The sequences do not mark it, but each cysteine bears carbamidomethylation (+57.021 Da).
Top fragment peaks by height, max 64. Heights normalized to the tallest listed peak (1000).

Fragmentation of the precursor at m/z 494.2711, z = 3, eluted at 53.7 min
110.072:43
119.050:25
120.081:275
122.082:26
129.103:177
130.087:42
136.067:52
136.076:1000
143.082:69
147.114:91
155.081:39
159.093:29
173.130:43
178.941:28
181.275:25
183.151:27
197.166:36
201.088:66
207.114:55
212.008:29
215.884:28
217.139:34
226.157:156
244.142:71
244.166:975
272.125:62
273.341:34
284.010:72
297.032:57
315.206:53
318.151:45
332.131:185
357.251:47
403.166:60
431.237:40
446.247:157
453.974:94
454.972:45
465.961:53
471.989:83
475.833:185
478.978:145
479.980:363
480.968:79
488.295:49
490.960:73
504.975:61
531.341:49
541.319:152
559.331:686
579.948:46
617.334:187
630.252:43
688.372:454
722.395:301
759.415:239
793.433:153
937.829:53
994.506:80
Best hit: KSVMLYAAEMIPK (99%)
Elemental formula: C67H113N15O18S2; Intensity explained: 69%; Protein match: Signal recognition particle 19 kDa protein (SRP19, P09132); Taxon: Homo sapiens; Stretches of unproven order: K1-V3
Fragment annotation: 129.103 (y1-H2O); 130.087 (y1-NH3); 136.076 (Imm-Y); 143.082 (AA internal); 147.114 (y1); 201.088 (AE internal); 226.157 (y2-H2O); 244.166 (y2); 272.125 (AAE internal); 315.206 (b3); 318.151 (SVM internal); 332.131 (AEM internal); 357.251 (y3); 403.166 (AAEM internal); 431.237 (SVML internal); 446.247 (b4); 488.295 (y4); 541.319 (b5-H2O); 559.331 (b5); 617.334 (y5); 688.372 (y6); 722.395 (b6); 759.415 (y7); 793.433 (b7)

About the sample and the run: The material is from Homo sapiens. Cleavage enzyme: trypsin. Fragmentation mode: HCD.